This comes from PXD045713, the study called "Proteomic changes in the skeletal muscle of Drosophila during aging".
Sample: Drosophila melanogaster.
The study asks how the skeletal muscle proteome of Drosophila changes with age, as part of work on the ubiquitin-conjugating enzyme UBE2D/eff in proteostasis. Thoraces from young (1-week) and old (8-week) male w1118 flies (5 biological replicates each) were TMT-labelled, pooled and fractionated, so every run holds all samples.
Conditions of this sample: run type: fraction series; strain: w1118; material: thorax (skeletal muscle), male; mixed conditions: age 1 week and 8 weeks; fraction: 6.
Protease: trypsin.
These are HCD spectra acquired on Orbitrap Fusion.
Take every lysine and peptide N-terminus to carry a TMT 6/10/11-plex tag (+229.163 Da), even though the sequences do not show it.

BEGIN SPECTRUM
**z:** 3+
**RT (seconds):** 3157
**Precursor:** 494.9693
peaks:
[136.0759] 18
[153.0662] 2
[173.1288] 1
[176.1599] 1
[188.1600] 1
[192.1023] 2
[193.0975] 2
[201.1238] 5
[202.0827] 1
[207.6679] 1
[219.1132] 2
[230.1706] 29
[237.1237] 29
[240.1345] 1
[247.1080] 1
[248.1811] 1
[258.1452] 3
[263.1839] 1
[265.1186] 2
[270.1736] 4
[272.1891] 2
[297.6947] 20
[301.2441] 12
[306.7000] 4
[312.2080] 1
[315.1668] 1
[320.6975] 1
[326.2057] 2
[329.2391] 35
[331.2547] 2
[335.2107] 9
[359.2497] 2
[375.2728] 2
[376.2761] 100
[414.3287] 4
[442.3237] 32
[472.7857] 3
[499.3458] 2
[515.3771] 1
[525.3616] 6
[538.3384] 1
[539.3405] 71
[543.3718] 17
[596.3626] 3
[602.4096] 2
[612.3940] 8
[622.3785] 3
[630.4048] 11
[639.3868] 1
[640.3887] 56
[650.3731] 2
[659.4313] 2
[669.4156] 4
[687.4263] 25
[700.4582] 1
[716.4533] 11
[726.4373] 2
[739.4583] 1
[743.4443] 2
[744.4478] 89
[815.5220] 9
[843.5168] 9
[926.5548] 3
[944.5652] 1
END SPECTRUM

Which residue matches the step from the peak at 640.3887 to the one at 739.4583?
Observed 99.0696, residue mass 99.0684, matched to valine (V).

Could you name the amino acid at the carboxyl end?
Residue: lysine (K).

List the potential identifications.
VITSGGVTYK
How sure: 99%
Other candidates: none

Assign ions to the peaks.
- y1, 376.2761
- b6, 744.4478
- y2, 539.3405
- y3, 640.3887
- b1, 329.2391
- b2, 442.3237
- internal-TY-28, 237.1237
- whole tag, 230.1706
- b5, 687.4263
- imm. Y, 136.0759
- b3, 543.3718
- a1, 301.2441
- b4, 630.4048
- a6, 716.4533
- b7, 843.5168
- a7, 815.5220
- b4-18, 612.3940
- b3-18, 525.3616
- internal-VT, 201.1238
- y2(2+), 270.1736
- b5-18, 669.4156
- a2, 414.3287
- internal-GVT, 258.1452
- b8-18, 926.5548
- y3-18, 622.3785
- a4, 602.4096
- b6-18, 726.4373
- y1-17, 359.2497
- internal-TY, 265.1186
- a5, 659.4313
- a3, 515.3771
- internal-SGG, 202.0827
- internal-VT-28, 173.1288
- b8, 944.5652
- y3(2+), 320.6975
- y4, 739.4583
- internal-GGVT, 315.1668
- internal-TY-18, 247.1080
- internal-GVT-18, 240.1345

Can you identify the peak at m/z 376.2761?
That peak, m/z 376.2761, is y1: the last residue (K), charge 1+.

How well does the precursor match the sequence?
From the calculated m/z, 494.9693, an error of +0.1 ppm follows.

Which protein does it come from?
Limpet, isoform J (Lmpt, M9MRX0), residues 876 to 885.

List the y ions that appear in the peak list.
y1, y2, y3 and y4.